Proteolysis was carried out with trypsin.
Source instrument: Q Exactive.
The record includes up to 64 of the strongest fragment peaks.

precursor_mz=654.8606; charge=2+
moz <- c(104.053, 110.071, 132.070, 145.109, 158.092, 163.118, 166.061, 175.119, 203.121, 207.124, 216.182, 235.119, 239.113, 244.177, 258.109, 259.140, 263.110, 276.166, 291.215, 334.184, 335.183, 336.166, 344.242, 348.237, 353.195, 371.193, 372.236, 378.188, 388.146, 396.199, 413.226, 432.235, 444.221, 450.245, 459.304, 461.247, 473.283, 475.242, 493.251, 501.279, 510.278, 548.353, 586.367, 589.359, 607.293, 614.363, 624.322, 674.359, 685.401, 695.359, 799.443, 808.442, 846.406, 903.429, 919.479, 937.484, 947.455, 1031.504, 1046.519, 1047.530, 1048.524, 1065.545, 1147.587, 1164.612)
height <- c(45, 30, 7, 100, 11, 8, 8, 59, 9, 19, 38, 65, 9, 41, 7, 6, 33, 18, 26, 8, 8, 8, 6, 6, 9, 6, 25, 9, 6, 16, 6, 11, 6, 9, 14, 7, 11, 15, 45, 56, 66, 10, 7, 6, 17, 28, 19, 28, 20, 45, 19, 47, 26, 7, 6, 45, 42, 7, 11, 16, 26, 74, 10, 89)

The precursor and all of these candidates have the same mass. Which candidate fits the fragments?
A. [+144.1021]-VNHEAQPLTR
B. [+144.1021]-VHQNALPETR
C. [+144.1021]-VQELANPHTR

[+144.1021]-VQELANPHTR, option C. Matched b and y fragment ions: 8 for A, 4 for B and 15 for C.

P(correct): 99%
Fragment ions:
110.071,immonium H
145.109,whole tag
158.092,y1-NH3
175.119,y1
207.124,int(PH-CO)
216.182,a1
235.119,int(PH)
239.113,int(HT)
244.177,b1
258.109,int(QE)
259.140,y2-NH3
276.166,y2
336.166,int(PHT)
344.242,a2
371.193,int(QEL)
372.236,b2
396.199,y3-NH3
413.226,y3
473.283,a3
493.251,y4-NH3
501.279,b3
510.278,y4
586.367,a4
607.293,y5-NH3
614.363,b4
624.322,y5
685.401,b5
695.359,y6
799.443,b6
808.442,y7
919.479,y8-H2O
937.484,y8
1047.530,y9-H2O
1048.524,y9-NH3
1065.545,y9